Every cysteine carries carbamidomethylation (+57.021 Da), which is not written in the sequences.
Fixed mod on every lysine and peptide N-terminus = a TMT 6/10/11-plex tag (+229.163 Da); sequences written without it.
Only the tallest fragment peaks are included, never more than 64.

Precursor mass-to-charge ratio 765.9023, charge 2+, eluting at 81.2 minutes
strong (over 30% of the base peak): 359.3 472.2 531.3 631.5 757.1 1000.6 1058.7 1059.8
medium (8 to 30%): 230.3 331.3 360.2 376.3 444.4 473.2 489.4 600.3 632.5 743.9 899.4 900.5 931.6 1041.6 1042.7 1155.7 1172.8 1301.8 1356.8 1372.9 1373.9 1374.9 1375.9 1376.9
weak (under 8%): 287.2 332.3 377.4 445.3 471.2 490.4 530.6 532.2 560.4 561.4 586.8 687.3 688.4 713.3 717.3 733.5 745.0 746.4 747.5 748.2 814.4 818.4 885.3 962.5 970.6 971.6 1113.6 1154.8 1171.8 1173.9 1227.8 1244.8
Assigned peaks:
mz,ion
531.3,y4
717.3,y6 +AD
359.3,y6^2
818.4,y7 +T
931.6,y8 +L
1244.8,y11 +PSE
471.2,b3 +GPS
600.3,b4 +E
713.3,b5 +L
814.4,b6 +T
885.3,b7 +A
1000.6,b8 +D
1113.6,b9 +L
1227.8,b10 +N
1356.8,b11 +E
757.1,prec-H2O^2
532.2,y4 13C
Putative IDs: {"GPSELTADLNER": "near certain"}
Formula: C61[13C]4H108N17[15N]O24
Mass error: +0.8 ppm
Backbone bonds with an ion: 10 of 11
Protein match: Phosphatase family protein (PAPYR_1434, A0ABQ8UZL3)
Organism: Paratrimastix pyriformis
Measured neutral mass: 1529.790 Da
Order taken from the database: P2-S3

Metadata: organism=Paratrimastix pyriformis. Sample details: material: cells; tmt channels: differential centrifugation subcellular fractions (LOPIT). Proteins were subjected to digestion with trypsin. Spectra were recorded on Orbitrap Fusion using CID fragmentation. Low-resolution MS/MS; allow 0.5 m/z on fragment masses.